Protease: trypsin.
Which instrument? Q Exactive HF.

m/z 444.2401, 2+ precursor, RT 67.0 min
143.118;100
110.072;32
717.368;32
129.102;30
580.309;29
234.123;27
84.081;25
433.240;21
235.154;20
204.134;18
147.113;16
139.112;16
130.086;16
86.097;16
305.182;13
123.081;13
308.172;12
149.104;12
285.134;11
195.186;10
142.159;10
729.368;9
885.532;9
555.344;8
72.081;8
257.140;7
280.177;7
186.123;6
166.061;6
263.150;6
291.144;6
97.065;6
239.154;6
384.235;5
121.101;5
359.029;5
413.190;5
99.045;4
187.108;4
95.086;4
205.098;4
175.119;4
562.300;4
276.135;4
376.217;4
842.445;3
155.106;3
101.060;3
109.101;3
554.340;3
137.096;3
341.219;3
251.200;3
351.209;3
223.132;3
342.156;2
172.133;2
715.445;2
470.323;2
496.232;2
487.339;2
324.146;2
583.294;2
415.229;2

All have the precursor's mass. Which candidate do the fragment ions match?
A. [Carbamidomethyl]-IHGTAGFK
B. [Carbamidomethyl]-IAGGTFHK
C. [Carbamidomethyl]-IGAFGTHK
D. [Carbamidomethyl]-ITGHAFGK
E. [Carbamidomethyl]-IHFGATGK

E, that is, [Carbamidomethyl]-IHFGATGK. Match counts for b and y ions: 5 for A, 2 for B, 2 for C, 4 for D and 9 for E.

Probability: 0.85
What each peak is: 143.118: a1, 110.072: Imm-H, 717.368: y7, 129.102: y1-H2O, 580.309: y6, 84.081: Imm-K-NH3, 433.240: y5, 204.134: y2, 147.113: y1, 130.086: y1-NH3, 86.097: Imm-L/I, 305.182: y3, 308.172: b2, 285.134: internal HF, 257.140: internal HF-CO, 280.177: a2, 186.123: y2-H2O, 413.190: internal HFGA, 187.108: y2-NH3, 205.098: internal FG, 562.300: y6-H2O, 276.135: internal FGA, 376.217: y4, 342.156: internal HFG, 583.294: b5, 415.229: y5-H2O